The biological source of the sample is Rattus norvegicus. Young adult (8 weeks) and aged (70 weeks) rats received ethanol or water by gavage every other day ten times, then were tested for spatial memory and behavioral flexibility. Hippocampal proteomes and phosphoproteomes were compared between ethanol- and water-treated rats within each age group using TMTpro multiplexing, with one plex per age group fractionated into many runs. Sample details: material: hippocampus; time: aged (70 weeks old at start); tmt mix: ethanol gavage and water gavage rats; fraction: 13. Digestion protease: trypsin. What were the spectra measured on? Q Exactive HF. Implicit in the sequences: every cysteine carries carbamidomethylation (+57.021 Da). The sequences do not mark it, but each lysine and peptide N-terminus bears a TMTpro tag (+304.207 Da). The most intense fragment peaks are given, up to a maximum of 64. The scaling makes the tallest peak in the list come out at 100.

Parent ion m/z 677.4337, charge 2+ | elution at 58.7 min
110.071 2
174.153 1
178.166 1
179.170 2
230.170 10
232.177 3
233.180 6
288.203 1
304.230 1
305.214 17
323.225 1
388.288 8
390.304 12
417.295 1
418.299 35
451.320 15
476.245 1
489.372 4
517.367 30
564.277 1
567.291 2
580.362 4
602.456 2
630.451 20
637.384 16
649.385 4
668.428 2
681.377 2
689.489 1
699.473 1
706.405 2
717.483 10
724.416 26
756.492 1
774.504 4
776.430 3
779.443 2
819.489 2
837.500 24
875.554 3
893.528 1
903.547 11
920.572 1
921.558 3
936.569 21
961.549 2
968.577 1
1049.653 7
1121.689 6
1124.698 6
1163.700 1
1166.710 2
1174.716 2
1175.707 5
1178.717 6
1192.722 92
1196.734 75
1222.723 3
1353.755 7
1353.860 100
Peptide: LVLSGEK
Conf.: secure
Lower-ranked matches: -
Molecular formula: C49[13C]14H110N10[15N]4O17 | Backbone bonds with an ion: 6 of 6 | Precursor neutral mass: 1352.853 Da
Annotation:
* 451.320 = y1
* 580.362 = y2
* 637.384 = y3
* 724.416 = y4
* 837.500 = y5
* 936.569 = y6
* 418.299 = b1
* 517.367 = b2
* 630.451 = b3
* 717.483 = b4
* 774.504 = b5
* 903.547 = b6
* 706.405 = y4-18
* 819.489 = y5-18
* 699.473 = b4-18
* 756.492 = b5-18
* 390.304 = a1
* 489.372 = a2
* 602.456 = a3
* 689.489 = a4
* 875.554 = a6
* 668.428 = precursor-18^2
* 1353.860 = precursor
* 305.214 = cleaved tag